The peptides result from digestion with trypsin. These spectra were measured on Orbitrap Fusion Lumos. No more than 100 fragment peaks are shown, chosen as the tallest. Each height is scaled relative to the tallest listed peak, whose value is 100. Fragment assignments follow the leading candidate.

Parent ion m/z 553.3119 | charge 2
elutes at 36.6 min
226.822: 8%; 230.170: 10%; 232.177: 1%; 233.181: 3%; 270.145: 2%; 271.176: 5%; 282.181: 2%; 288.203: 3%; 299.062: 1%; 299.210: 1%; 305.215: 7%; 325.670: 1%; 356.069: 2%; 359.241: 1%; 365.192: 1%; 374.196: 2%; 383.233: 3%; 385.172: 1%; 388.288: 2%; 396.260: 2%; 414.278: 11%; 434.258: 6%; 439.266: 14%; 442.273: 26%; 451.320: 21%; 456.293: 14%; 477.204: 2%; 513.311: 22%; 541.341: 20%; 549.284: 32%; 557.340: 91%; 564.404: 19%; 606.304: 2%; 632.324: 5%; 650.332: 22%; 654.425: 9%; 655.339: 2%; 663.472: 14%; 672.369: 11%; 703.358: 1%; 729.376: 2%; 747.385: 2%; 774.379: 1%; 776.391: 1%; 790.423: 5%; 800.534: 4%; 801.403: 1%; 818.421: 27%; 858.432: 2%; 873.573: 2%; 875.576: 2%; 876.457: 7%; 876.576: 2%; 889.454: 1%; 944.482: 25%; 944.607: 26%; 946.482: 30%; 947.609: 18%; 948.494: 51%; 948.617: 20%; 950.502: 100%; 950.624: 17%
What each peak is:
ion	m/z
y5	557.340
b2	549.284
b5	818.421
b3	650.332
y4	456.293
y4-NH3	439.266
y6	672.369
intact tag	305.215
b1	434.258
y2-NH3	271.176
a5	790.423
b3-H2O	632.324
y2	288.203
int. PAI	282.181
int. TPA	270.145
y6-NH3	655.339
b4-H2O	729.376
b4	747.385
y3	359.241
int. DTPA	385.172
Suggested sequence: (tmtpro)-EDTPAIR (confidence 0.99)
Calculated mass: 1104.6100 Da
Share of listed intensity explained: 34%
Bond coverage: 5 of 6
Neutral mass: 1104.609 Da